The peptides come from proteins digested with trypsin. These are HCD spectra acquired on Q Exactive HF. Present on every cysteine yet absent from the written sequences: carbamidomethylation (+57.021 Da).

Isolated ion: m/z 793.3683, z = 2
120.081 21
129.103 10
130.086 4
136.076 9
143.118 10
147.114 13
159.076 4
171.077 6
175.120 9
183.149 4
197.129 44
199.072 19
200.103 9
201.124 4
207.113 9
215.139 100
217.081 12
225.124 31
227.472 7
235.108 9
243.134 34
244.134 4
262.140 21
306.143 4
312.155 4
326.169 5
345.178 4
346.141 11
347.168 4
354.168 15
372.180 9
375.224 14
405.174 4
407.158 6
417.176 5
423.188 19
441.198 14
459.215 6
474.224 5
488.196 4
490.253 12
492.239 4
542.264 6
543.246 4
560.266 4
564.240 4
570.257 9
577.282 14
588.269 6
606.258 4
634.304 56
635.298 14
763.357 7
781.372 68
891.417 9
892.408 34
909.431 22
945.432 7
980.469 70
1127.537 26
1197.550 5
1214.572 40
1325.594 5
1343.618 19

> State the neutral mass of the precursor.
The expression (m/z − 1.00728) × 2 evaluates to 1584.722 Da.

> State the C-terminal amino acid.
The residue is lysine (K).

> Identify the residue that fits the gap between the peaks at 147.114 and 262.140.
Subtraction gives 115.026, which matches the residue mass of aspartate (D) (115.027).

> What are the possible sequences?
ELESFAQFGSDLDK (almost certain)

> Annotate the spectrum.
y1 +K: 147.11
y2 +D: 262.14
y3 +L: 375.22
y4 +D: 490.25
y5 +S: 577.28
y6 +G: 634.30
y7 +F: 781.37
y8 +Q: 909.43
y9 +A: 980.47
y10 +F: 1127.54
y11 +S: 1214.57
y12 +E: 1343.62
b2 +EL: 243.13
b3 +E: 372.18
b4 +S: 459.22
y1-H2O: 129.10
y1-NH3: 130.09
y2-H2O: 244.13
y7-H2O: 763.36
y8-H2O: 891.42
y8-NH3: 892.41
y11-NH3: 1197.55
y12-H2O: 1325.59
b2-H2O: 225.12
b3-H2O: 354.17
b4-H2O: 441.20
b5-H2O: 588.27
a2: 215.14
internal-ES-H2O: 199.07
internal-AQ: 200.10
internal-SF-CO: 207.11
internal-ES: 217.08
internal-SF: 235.11
internal-SFA: 306.14
internal-FGSD: 407.16
immonium F: 120.08